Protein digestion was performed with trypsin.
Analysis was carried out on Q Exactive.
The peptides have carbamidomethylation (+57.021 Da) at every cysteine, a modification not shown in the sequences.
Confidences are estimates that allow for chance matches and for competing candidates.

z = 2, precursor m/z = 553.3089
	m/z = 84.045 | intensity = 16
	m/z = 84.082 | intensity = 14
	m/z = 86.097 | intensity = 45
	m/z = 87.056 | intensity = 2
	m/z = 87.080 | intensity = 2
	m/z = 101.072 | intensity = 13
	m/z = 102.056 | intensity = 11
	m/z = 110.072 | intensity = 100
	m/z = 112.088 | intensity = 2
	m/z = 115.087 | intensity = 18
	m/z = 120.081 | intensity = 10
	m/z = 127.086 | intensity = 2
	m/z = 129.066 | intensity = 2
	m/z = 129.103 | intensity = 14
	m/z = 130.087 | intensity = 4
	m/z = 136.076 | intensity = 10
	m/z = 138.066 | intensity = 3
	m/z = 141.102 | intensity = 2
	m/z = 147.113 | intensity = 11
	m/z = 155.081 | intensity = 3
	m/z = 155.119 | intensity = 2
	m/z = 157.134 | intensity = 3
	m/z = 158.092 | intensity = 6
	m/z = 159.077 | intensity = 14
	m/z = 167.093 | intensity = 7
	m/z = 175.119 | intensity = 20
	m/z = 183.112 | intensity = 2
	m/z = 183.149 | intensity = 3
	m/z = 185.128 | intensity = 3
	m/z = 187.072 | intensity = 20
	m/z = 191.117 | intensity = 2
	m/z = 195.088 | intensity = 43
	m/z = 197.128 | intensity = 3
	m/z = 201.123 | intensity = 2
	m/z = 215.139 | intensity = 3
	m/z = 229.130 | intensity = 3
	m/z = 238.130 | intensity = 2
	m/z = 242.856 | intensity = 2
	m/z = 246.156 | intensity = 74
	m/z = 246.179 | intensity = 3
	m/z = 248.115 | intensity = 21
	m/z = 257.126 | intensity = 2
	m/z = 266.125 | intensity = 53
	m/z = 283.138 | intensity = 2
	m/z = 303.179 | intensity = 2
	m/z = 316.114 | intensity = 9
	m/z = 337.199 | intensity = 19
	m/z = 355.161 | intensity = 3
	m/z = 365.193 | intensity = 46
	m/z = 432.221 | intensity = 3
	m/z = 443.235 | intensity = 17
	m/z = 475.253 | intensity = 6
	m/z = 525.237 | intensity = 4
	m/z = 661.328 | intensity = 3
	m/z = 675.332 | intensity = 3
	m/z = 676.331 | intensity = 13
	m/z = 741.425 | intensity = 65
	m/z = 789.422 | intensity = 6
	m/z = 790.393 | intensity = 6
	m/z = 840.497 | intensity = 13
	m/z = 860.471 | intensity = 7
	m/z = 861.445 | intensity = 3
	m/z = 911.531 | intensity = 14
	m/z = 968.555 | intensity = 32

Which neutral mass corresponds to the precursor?
1104.603 Da, i.e. (m/z − 1.00728) × 2.

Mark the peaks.
y(1) +R 175.119
y(2) +A 246.156
y(4) +AD 432.221
y(7) +PLV 741.425
y(8) +V 840.497
y(9) +A 911.531
y(10) +G 968.555
b(2) +HG 195.088
b(3) +A 266.125
b(4) +V 365.193
b(9) 860.471
y(1)-NH3 158.092
y(2)-NH3 229.130
b(3)-H2O 248.115
a(2) 167.093
a(3) 238.130
a(4) 337.199
int(GA-CO) 101.072
int(GA) 129.066
int(AD-CO) 159.077
int(AD) 187.072
int(VP) 197.128
imm(L/I) 86.097
imm(H) 110.072
imm(R-NH3) 112.088

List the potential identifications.
HGAVPLVADAR (prob. 99%)

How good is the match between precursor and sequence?
Since the calculated m/z is 553.3093, the error works out to -0.7 ppm.

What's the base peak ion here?
That's imm(H) at m/z 110.072, in other words the immonium ion of histidine.

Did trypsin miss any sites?
Count: 0.

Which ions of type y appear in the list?
y1, y2, y4, y7, y8, y9 and y10.